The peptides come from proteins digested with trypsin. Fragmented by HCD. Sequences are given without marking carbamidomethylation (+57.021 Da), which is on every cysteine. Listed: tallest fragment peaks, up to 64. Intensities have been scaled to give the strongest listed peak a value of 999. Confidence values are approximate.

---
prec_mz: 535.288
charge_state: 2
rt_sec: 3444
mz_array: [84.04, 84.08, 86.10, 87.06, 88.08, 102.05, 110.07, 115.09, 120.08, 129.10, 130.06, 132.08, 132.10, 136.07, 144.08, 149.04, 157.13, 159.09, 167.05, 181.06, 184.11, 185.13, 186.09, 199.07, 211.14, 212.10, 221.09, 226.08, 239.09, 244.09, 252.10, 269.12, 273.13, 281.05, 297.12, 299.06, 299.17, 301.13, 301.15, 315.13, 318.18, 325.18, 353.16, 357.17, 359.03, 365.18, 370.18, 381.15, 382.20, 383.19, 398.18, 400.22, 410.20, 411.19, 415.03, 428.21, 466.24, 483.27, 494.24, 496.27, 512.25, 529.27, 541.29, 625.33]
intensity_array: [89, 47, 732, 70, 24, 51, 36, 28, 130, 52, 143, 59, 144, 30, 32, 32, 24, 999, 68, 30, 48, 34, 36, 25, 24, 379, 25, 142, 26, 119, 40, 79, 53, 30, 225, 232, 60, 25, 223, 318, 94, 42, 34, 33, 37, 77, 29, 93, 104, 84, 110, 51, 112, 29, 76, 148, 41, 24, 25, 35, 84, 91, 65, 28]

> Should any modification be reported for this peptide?
None to report.

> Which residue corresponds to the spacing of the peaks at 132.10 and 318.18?
Taking the difference yields 186.08, in agreement with tryptophan (W), residue mass 186.08.

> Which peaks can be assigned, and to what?
y1 +L at 132.10 | y2 +W at 318.18 | y4 +PN at 529.27 | b2 +EN at 244.09 | b3 +A at 315.13 | b4 +L at 428.21 | b5 +L at 541.29 | y4-NH3 at 512.25 | y5-NH3 at 625.33 | b2-H2O at 226.08 | b3-H2O at 297.12 | b4-H2O at 410.20 | b4-NH3 at 411.19 | a1 at 102.05 | a4 at 400.22 | internal AL-CO at 157.13 | internal PN-CO at 184.11 | internal AL at 185.13 | internal NA at 186.09 | internal LP at 211.14 | internal PN at 212.10 | internal NW-CO at 273.13 | internal NAL at 299.17 | internal NW at 301.13 | internal LPN at 325.18 | internal PNW at 398.18 | imm(E-H2O) at 84.04 | imm(L/I) at 86.10 | imm(N) at 87.06 | imm(W) at 159.09

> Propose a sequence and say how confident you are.
ENALLPNWL (prob. 0.99)